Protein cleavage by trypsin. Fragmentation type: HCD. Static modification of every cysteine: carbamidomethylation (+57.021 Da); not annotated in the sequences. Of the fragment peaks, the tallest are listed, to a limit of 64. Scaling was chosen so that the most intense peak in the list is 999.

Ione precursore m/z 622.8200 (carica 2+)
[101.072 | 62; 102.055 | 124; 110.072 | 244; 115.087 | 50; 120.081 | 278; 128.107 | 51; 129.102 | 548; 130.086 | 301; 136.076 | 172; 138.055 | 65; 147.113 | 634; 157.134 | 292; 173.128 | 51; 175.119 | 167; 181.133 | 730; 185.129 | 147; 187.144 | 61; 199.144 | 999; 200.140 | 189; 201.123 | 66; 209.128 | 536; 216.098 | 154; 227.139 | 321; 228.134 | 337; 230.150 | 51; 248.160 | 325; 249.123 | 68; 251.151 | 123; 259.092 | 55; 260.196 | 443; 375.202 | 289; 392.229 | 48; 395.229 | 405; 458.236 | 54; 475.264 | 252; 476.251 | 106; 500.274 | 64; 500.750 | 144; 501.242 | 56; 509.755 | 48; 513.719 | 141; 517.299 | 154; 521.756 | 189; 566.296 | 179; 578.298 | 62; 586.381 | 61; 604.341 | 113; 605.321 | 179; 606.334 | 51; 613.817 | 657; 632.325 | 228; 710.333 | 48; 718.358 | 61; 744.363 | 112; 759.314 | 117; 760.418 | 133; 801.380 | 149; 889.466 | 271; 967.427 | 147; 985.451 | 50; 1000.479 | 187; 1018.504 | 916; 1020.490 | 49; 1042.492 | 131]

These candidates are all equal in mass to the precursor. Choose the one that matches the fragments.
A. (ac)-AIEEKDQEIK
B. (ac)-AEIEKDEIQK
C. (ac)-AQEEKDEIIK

Chosen: A ((ac)-AIEEKDQEIK).

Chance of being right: 0.90
Interpreted peaks:
101.072 → Q immonium
102.055 → E immonium
129.102 → y(1)-H2O
130.086 → y(1)-NH3
147.113 → y(1)
199.144 → a(2)
209.128 → b(2)-H2O
227.139 → b(2)
259.092 → EE internal
260.196 → y(2)
500.274 → y(4)-NH3
500.750 → y(8)-H2O(2+)
501.242 → y(8)-NH3(2+)
509.755 → y(8)(2+)
517.299 → y(4)
566.296 → y(9)(2+)
613.817 → precursor-H2O(2+)
632.325 → y(5)
710.333 → b(6)-H2O
760.418 → y(6)
889.466 → y(7)
985.451 → b(8)
1018.504 → y(8)